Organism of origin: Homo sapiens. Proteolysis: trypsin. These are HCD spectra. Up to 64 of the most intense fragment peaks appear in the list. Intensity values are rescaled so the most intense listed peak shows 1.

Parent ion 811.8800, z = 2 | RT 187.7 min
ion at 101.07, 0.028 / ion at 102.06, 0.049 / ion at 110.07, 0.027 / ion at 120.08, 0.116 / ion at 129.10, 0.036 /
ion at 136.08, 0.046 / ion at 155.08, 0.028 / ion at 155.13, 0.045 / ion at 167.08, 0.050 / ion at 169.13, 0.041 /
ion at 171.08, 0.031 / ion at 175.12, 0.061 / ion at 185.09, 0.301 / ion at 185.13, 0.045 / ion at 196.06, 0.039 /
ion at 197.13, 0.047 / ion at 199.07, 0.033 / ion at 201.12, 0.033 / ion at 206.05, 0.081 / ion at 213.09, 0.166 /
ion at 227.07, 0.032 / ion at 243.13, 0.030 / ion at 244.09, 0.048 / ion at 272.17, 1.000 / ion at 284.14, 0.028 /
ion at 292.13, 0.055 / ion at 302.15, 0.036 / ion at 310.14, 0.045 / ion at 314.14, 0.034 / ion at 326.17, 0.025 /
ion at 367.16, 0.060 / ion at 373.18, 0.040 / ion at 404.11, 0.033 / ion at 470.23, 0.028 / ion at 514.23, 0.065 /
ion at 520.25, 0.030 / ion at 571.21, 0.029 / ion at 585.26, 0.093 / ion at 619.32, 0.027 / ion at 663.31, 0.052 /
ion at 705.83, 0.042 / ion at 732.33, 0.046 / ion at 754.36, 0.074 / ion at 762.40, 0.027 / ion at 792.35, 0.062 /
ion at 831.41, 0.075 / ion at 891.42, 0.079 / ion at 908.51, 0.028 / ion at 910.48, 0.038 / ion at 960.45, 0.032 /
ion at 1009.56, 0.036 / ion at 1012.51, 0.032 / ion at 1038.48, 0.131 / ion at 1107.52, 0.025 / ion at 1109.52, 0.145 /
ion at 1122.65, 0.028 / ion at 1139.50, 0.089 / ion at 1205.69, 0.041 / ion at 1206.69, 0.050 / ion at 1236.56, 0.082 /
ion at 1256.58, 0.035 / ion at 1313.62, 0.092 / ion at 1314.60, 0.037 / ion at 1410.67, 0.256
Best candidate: N[Deamidated]PPGFAFVEFEDPR
Estimated confidence: confident
Mods: deamidation on N1
Formula: C76H103N17O23
Calculated mass: 1621.7413 Da
Error: +2.6 ppm
Observed mass: 1621.745 Da
Residues whose order the peaks leave open: none
Labelled peaks: 175.12 y1, 272.17 y2, 663.31 y5, 792.35 y6, 891.42 y7, 1038.48 y8, 1109.52 y9, 1256.58 y10, 1313.62 y11, 1410.67 y12, 705.83 y12++, 754.36 y13++, 213.09 b2, 310.14 b3, 367.16 b4, 514.23 b5, 585.26 b6, 732.33 b7, 831.41 b8, 960.45 b9, 1107.52 b10, 1236.56 b11, 196.06 b2-NH3, 292.13 b3-H2O, 185.09 a2, 155.08 int(PG), 302.15 int(PGF), 373.18 int(PGFA), 520.25 int(PGFAF), 619.32 int(PGFAFV), 102.06 Imm-E, 120.08 Imm-F